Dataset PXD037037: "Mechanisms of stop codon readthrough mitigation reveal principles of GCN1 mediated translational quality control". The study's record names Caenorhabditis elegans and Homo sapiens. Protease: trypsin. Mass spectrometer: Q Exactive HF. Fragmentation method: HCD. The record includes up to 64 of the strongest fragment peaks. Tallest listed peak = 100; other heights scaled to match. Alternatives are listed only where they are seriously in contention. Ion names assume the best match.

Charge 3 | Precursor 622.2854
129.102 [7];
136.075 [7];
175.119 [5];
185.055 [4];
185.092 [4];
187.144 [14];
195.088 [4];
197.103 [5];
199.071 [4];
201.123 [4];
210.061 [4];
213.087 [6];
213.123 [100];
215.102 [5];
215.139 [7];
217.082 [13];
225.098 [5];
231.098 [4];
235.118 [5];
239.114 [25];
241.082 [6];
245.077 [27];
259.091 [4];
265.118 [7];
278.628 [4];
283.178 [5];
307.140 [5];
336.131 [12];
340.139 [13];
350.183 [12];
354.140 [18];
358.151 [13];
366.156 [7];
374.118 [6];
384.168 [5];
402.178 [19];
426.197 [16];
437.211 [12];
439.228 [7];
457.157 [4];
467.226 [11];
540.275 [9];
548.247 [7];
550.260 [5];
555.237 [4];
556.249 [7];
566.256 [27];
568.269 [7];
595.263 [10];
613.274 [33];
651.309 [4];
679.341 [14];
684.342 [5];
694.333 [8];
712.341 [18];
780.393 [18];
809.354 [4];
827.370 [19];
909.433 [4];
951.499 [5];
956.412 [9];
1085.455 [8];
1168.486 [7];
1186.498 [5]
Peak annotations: [(213.12, "y2 +PP"), (350.18, "y3 +H"), (437.21, "y4 +S"), (566.26, "y5 +E"), (679.34, "y6 +I"), (780.39, "y7 +T"), (909.43, "y8 +E"), (239.11, "b2 +HT"), (402.18, "b3 +Y"), (556.25, "b5 +PG"), (278.63, "b5(2+)"), (613.27, "b6 +G"), (307.14, "b6(2+)"), (712.34, "b7 +V"), (827.37, "b8 +D"), (956.41, "b9 +E"), (1085.46, "b10 +E"), (1186.50, "b11 +T"), (548.25, "y5-H2O"), (384.17, "b3-H2O"), (595.26, "b6-H2O"), (694.33, "b7-H2O"), (809.35, "b8-H2O"), (1168.49, "b11-H2O"), (684.34, "a7"), (187.14, "internal TI-CO"), (197.10, "internal SH-CO"), (199.07, "internal ES-H2O"), (213.09, "internal ET-H2O"), (215.10, "internal VD"), (215.14, "internal TI"), (217.08, "internal ES"), (225.10, "internal SH"), (231.10, "internal ET"), (235.12, "internal HP"), (241.08, "internal EE-H2O"), (245.08, "internal DE"), (259.09, "internal EE"), (265.12, "internal TY"), (336.13, "internal ESH-H2O"), (354.14, "internal ESH"), (374.12, "internal DEE"), (426.20, "internal PGGVD"), (467.23, "internal IESH"), (136.08, "Imm-Y")]
Peptide: HTYPGGVDEETIESHPP
Conf.: 0.99
Precursor mass error: +3.7 ppm
Explained intensity: 83%
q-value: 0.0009
Protein match: Cuticle collagen 8 (col-8, P18833)
Location: 48-64
Taxon: Caenorhabditis elegans
Precursor neutral mass: 1863.834 Da
Specificity: one end was not made by the enzyme
Residues the ladder does not order: H1-T2, P4-G5